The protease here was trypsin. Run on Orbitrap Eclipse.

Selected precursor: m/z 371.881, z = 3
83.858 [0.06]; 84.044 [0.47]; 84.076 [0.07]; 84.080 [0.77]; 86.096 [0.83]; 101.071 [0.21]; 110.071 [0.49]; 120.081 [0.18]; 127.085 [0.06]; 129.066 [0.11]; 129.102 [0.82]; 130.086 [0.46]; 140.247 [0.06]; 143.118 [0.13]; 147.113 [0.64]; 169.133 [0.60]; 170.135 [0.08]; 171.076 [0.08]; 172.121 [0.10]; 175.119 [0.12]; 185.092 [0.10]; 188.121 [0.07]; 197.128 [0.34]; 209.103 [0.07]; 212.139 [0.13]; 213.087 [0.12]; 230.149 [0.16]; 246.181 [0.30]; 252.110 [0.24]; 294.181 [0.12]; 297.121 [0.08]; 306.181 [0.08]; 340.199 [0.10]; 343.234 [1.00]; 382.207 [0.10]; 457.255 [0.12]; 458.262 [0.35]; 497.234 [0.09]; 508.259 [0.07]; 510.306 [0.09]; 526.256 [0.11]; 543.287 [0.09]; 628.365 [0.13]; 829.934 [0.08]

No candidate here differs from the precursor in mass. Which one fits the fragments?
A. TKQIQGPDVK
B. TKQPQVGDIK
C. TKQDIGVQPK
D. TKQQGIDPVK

The answer is D. How many b and y ions does each candidate match? 4 for A, 2 for B, 2 for C and 8 for D.

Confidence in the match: very strong
Matched peaks: y3 343.234 | immonium L/I 86.096 | y1-H2O 129.102 | immonium K-NH3 84.080 | y1 147.113 | int. PV-CO 169.133 | immonium Q-NH3 84.044 | y1-NH3 130.086 | y4 458.262 | int. PV 197.128 | y2 246.181 | immonium Q 101.071 | b2 230.149 | y6 628.365 | b2-H2O 212.139 | int. DP 213.087 | b5-NH3 526.256 | int. DP-CO 185.092 | b3-H2O 340.199 | y3++ 172.121 | b5 543.287 | int. PV-CO isotope 170.135